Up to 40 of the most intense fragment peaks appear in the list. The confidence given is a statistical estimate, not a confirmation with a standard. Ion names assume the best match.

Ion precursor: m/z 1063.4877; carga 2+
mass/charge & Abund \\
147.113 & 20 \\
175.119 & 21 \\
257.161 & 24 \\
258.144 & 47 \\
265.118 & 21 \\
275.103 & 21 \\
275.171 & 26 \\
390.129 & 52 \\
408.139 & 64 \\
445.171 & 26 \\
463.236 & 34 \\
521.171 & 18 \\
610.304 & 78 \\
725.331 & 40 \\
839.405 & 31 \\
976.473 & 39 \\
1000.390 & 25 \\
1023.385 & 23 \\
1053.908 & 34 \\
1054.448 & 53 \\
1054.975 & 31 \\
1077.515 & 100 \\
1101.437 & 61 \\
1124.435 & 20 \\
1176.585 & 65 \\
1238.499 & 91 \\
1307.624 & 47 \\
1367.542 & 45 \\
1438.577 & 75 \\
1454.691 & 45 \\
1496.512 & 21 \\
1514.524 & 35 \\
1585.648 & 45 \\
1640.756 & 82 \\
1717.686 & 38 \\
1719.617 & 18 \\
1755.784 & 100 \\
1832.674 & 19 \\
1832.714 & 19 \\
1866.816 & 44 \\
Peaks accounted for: 175.119 -> y1; 839.405 -> y6; 976.473 -> y7; 1077.515 -> y8; 1176.585 -> y9; 1307.624 -> y10; 1454.691 -> y11; 1640.756 -> y13; 1755.784 -> y14; 1866.816 -> y15-17; 1054.975 -> p-17^2
Peptide: ELQN(+0.98)GEFMVTHC(+57.02)EIVYR
Assignment confidence: almost certain
Modifications: deamidation on N4 and carbamidomethylation on C12 | Elemental formula: C92H140N24O30S2 | Error: -0.0 ppm | Backbone bonds with an ion: 9 of 16 | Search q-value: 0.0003 | Protein match: Acetyl-CoA carboxylase (pod-2, H2L0M0) | Location: 754-770 | Precursor neutral mass: 2124.961 Da

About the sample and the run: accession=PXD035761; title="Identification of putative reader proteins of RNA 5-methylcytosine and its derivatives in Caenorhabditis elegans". Sample origin: Caenorhabditis elegans. The sample: material: whole worm lysate, RNA bait pulldown; time: gravid adult; medium: NGM plates with E. coli HB101. Enzymatic digestion was performed using trypsin. Data acquired on Q Exactive. Note that fragments of known charge are reported as if singly charged.